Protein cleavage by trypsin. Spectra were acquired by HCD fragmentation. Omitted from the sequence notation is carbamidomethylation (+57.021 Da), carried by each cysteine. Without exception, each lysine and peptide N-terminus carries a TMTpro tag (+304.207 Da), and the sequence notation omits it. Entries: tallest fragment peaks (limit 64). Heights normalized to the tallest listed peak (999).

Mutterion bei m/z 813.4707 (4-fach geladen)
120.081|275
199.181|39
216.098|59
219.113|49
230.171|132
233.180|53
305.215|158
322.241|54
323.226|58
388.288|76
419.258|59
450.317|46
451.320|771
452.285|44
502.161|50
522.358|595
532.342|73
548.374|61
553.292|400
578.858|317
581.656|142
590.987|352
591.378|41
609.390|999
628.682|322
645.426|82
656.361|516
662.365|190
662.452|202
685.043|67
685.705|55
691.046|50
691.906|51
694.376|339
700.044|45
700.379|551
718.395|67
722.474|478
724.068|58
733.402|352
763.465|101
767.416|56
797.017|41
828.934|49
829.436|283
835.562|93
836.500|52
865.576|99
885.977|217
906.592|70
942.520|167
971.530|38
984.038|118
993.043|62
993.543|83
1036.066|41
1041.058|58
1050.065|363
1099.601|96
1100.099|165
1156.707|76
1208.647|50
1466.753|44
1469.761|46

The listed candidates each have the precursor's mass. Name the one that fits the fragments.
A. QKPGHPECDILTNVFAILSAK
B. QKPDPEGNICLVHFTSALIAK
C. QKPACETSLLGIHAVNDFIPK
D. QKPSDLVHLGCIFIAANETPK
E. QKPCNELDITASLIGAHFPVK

QKPGHPECDILTNVFAILSAK, option A. How many b and y ions does each candidate match? 23 for A, 4 for B, 3 for C, 3 for D and 2 for E.

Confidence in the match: 99%
Matched peaks: 451.320: y1; 522.358: y2; 609.390: y3; 722.474: y4; 835.562: y5; 906.592: y6; 865.576: b2; 1156.707: b5; 578.858: b5(2+); 691.906: b7(2+); 829.436: b9(2+); 553.292: b9(3+); 885.977: b10(2+); 590.987: b10(3+); 942.520: b11(2+); 628.682: b11(3+); 993.043: b12(2+); 662.365: b12(3+); 1050.065: b13(2+); 700.379: b13(3+); 1099.601: b14(2+); 733.402: b14(3+); 1208.647: b16(2+); 591.378: y3-H2O; 984.038: b12-H2O(2+); 1041.058: b13-H2O(2+); 216.098: internal TN; 219.113: internal FA; 502.161: internal PECD; 120.081: imm F; 305.215: whole tag; 993.543: b12(2+)+i; 1100.099: b14(2+)+i